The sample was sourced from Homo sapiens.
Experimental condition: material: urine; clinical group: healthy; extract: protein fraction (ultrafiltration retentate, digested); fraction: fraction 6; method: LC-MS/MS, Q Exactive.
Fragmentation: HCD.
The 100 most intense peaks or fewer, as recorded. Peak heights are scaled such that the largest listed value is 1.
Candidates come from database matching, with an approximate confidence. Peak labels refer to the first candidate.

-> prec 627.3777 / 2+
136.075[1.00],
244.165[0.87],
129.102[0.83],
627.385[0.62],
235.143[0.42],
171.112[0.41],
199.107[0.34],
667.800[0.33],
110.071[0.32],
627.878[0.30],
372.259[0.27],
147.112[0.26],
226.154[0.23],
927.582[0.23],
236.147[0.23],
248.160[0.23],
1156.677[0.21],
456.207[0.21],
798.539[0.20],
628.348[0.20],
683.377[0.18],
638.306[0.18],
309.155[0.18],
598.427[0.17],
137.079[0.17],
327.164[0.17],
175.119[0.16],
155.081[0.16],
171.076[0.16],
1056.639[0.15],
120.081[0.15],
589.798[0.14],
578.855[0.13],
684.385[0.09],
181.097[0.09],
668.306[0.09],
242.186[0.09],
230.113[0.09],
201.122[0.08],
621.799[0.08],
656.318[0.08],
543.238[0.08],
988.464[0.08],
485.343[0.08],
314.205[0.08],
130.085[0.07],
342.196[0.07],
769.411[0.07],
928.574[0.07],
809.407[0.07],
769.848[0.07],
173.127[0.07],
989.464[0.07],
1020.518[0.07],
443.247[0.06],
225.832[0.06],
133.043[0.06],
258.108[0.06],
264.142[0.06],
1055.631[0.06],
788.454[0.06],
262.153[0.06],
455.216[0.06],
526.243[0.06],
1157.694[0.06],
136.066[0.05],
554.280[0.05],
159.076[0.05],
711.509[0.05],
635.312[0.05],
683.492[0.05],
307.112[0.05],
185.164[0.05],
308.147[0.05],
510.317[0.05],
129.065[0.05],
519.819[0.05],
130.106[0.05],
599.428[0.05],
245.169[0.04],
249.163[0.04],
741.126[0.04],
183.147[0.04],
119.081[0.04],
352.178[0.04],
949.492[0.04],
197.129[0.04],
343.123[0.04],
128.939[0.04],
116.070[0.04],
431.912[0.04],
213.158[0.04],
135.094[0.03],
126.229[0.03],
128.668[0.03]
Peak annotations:
* 147.112 = y1
* 244.165 = y2
* 372.259 = y3
* 485.343 = y4
* 598.427 = y5
* 711.509 = y6
* 798.539 = y7
* 927.582 = y8
* 1055.631 = y9
* 1156.677 = y10
* 578.855 = y10²⁺
* 199.107 = b2
* 327.164 = b3
* 456.207 = b4
* 543.238 = b5
* 656.318 = b6
* 769.411 = b7
* 129.102 = y1-H2O
* 130.085 = y1-NH3
* 226.154 = y2-H2O
* 181.097 = b2-H2O
* 309.155 = b3-H2O
* 638.306 = b6-H2O
* 171.112 = a2
* 314.205 = int SII
* 443.247 = int ESII
* 130.106 = y1-H2O+i
* 245.169 = y2+i
* 599.428 = y5+i
Peptide matches:
* PTQESIILKPK, firm
PTMs: none; Elemental formula: C57H100N14O17; Precursor mass error: +1.4 ppm; Matched intensity: 43%; Bond coverage: 10 of 10; Protein match: Cadherin-1 (CDH1, P12830); Protein positions: 645-655; Taxon: Homo sapiens; Residues the ladder does not order: none